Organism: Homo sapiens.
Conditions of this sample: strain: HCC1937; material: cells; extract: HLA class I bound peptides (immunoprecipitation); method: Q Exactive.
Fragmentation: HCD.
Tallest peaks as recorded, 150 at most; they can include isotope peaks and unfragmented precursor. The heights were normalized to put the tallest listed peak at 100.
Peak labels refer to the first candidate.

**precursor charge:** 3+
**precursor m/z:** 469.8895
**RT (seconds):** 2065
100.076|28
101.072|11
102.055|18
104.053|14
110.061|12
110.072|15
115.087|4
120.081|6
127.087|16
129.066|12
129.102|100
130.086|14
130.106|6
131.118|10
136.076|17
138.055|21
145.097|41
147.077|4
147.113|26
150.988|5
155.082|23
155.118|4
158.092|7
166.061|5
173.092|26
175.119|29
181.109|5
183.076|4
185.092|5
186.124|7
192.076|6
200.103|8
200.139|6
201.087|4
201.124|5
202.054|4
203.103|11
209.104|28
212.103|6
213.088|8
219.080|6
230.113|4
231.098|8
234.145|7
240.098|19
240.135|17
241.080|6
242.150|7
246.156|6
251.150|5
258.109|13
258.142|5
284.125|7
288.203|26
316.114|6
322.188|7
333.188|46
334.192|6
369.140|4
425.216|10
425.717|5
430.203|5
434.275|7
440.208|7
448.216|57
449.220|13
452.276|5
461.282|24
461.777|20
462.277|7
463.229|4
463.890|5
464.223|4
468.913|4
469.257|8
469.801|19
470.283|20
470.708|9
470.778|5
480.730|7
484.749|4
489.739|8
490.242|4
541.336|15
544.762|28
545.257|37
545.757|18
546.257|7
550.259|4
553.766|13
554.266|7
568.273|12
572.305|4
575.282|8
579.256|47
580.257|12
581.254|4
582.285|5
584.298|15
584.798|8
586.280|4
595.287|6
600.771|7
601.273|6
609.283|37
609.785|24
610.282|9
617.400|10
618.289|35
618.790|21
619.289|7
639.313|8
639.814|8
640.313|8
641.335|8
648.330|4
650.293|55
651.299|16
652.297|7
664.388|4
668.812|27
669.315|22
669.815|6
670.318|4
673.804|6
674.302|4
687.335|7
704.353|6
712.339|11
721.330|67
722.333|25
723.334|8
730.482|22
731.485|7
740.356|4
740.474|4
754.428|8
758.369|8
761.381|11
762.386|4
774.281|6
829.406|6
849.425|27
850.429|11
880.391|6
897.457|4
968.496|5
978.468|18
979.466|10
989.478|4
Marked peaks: 175.119 -> y1 +R, 246.156 -> y2 +A, 333.188 -> y3 +S, 448.216 -> y4 +D, 579.256 -> y5 +M, 650.293 -> y6 +A, 721.330 -> y7 +A, 849.425 -> y8 +K, 425.216 -> y8++, 978.468 -> y9 +E, 489.739 -> y9++, 553.766 -> y10++ +Q, 618.289 -> y11++ +E, 668.812 -> y12++ +T, 173.092 -> b2 +AT, 687.335 -> b6, 758.369 -> b7 +A, 829.406 -> b8 +A, 480.730 -> b9++ +M, 158.092 -> y1-NH3, 430.203 -> y4-H2O, 544.762 -> y10-H2O++, 545.257 -> y10-NH3++, 609.283 -> y11-H2O++, 155.082 -> b2-H2O, 284.125 -> b3-H2O, 740.356 -> b7-H2O, 145.097 -> a2, 463.890 -> prec-H2O+++, 200.139 -> internal KA, 203.103 -> internal TE-CO, 213.088 -> internal TE-H2O, 230.113 -> internal EQ-CO, 231.098 -> internal TE, 240.098 -> internal EQ-H2O, 258.109 -> internal EQ, 101.072 -> immonium Q, 102.055 -> immonium E, 104.053 -> immonium M, 334.192 -> y3 13C, 425.717 -> y8++ 13C, 449.220 -> y4 13C, 464.223 -> prec-H2O+++ 13C, 490.242 -> y9++ 13C, 545.757 -> y10-NH3++ 13C, 546.257 -> y10-NH3++ 13C2, 554.266 -> y10++ 13C, 580.257 -> y5 13C, 609.785 -> y11-H2O++ 13C, 610.282 -> y11-H2O++ 13C2, 618.790 -> y11++ 13C, 619.289 -> y11++ 13C2, 651.299 -> y6 13C, 652.297 -> y6 13C2, 669.315 -> y12++ 13C, 669.815 -> y12++ 13C2, 670.318 -> y12++ 13C3, 722.333 -> y7 13C, 723.334 -> y7 13C2, 850.429 -> y8 13C, 979.466 -> y9 13C
Call: ATEQEKAAMDSAR [near certain]
PTMs: none; Molecular formula: C55H94N18O23S; Matched intensity: 54%; Protein match: Proteasome adapter and scaffold protein ECM29 (ECPAS, Q5VYK3); Residues: 1319-1331; Precursor neutral mass: 1406.647 Da; Stretches of unproven order: none